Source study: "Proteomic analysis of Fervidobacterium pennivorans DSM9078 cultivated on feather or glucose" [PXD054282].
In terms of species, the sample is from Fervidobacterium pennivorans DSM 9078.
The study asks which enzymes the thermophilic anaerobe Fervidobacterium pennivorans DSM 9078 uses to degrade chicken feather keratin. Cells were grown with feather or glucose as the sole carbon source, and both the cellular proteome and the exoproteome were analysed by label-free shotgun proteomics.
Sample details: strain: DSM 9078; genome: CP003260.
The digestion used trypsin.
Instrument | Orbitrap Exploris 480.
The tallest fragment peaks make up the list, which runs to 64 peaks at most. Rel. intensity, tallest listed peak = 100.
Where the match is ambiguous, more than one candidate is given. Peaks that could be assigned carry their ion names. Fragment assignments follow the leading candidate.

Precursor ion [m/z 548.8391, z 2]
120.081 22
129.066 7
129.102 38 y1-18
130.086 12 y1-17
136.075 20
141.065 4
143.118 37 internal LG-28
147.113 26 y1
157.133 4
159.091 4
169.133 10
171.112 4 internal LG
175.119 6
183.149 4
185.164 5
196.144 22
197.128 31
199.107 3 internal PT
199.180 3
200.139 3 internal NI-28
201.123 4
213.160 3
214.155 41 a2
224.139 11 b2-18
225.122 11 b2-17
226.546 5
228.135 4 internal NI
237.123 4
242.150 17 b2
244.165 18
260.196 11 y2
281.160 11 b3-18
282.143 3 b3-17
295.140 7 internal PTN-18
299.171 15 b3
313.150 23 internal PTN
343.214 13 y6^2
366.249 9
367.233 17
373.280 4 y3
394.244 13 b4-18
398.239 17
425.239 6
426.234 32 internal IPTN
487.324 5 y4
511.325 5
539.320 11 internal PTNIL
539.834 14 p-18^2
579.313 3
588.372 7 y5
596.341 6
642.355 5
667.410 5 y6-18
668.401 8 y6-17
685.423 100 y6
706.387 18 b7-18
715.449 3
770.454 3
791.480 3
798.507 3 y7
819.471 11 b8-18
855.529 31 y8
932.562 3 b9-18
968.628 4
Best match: QLGIPTNILK (99%)
Modified residues: none
Monoisotopic mass: 1095.6652 Da
Share of listed intensity explained: 69%
Source protein: ABC-type nitrate/sulfonate/bicarbonate transport system, periplasmic component (Ferpe_0283, H9UA81)
Location: 255-264
Taxon: Fervidobacterium pennivorans
Measured neutral mass: 1095.664 Da
Order taken from the database: Q1-L2